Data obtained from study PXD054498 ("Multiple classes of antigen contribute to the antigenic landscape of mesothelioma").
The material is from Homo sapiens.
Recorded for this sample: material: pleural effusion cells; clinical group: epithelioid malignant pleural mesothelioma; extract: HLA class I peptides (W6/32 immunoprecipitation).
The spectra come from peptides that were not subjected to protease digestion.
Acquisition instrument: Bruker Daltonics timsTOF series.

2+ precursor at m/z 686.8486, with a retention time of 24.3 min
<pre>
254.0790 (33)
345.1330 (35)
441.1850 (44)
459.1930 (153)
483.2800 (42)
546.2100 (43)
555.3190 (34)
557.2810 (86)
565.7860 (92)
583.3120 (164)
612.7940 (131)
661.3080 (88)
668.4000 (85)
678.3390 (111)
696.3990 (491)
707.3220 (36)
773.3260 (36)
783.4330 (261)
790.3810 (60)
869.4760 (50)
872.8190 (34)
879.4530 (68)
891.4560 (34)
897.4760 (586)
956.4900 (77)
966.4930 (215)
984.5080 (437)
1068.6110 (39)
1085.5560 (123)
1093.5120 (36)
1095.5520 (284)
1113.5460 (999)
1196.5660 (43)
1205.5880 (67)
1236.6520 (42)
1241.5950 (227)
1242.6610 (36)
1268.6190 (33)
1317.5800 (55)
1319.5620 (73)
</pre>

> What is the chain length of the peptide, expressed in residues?
12 residues in total.

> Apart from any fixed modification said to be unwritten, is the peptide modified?
None to report.

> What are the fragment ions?
- 345.13: internal-SEQ
- 555.32: a5
- 557.28: b10^2
- 583.31: b5
- 612.79: b11-17^2
- 668.40: a6
- 678.34: precursor-17^2
- 696.40: b6
- 783.43: b7
- 790.38: y7
- 869.48: a8
- 879.45: b8-18
- 897.48: b8
- 966.49: b9-18
- 984.51: b9
- 1085.56: a10
- 1095.55: b10-18
- 1113.55: b10
- 1241.60: b11
- 1268.62: y11-17

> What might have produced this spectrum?
  SPRELLSNSEQL, 99%

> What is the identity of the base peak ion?
At m/z 1113.5460: b10, corresponding to the first 10 residues (SPRELLSNSE), charge 1+.

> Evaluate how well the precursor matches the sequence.
A theoretical m/z of 686.8570 puts the error at -12.2 ppm.